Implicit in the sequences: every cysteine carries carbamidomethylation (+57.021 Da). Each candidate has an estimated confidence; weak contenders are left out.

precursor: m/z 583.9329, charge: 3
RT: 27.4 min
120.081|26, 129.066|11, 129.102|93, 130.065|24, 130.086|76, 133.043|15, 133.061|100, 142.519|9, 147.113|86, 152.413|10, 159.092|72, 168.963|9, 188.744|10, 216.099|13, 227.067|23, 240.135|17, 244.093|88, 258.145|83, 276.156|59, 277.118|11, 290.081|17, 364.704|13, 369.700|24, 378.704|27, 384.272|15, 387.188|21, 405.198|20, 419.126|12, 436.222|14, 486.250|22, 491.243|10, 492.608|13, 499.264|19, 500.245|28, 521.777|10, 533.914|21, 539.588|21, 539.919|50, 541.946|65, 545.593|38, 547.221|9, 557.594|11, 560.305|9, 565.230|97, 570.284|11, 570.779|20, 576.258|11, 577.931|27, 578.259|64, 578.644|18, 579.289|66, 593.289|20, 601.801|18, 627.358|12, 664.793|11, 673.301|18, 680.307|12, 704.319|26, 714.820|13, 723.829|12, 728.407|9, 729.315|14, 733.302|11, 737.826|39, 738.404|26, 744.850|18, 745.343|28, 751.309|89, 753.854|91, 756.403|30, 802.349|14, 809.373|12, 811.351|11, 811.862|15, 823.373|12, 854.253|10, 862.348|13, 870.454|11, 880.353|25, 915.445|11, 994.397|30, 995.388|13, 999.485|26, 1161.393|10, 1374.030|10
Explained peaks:
- 147.11: y(1)
- 276.16: y(2)
- 405.20: y(3)
- 565.23: y(4)
- 751.31: y(5)
- 880.35: y(6)
- 994.40: y(7)
- 704.32: y(10)++
- 753.85: y(11)++
- 545.59: y(12)+++
- 244.09: b(2)
- 499.26: b(4)
- 627.36: b(5)
- 756.40: b(6)
- 378.70: b(6)++
- 870.45: b(7)
- 999.49: b(8)
- 500.25: b(8)++
- 593.29: b(9)++
- 673.30: b(10)++
- 737.83: b(11)++
- 802.35: b(12)++
- 129.10: y(1)-H2O
- 130.09: y(1)-NH3
- 258.15: y(2)-H2O
- 387.19: y(3)-H2O
- 547.22: y(4)-H2O
- 733.30: y(5)-H2O
- 862.35: y(6)-H2O
- 744.85: y(11)-H2O++
- 745.34: y(11)-NH3++
- 809.37: y(12)-NH3++
- 227.07: b(2)-NH3
- 369.70: b(6)-H2O++
- 491.24: b(8)-H2O++
- 664.79: b(10)-NH3++
- 729.32: b(11)-NH3++
- 216.10: a(2)
- 728.41: a(6)
- 577.93: prec-H2O+++
- 578.26: prec-NH3+++
- 290.08: int. CE
- 384.27: int. VRK
- 419.13: int. CEE
- 133.04: imm(C(cam))
- 159.09: imm(W)
Peptide matches:
#1 DQVRKENEWCEEK: very high
Mods: only the fixed ones
Precursor error: -1.1 ppm
Bond coverage: 12 of 12
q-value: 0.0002
Source protein: S-phase kinase-associated protein 1 (LOC113508299, A0A7E5X1J7)
Precursor neutral mass: 1748.777 Da

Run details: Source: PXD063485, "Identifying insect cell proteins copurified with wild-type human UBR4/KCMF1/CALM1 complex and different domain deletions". The sample analysed here came from Trichoplusia ni. The sample: strain: High Five cells; material: purified recombinant human UBR4/KCMF1/CALM1 complex with copurified insect proteins; extract: HisTrap affinity and size-exclusion purification. The digestion used Asp-N. Fragment spectra were generated by HCD and measured on Orbitrap Exploris 480.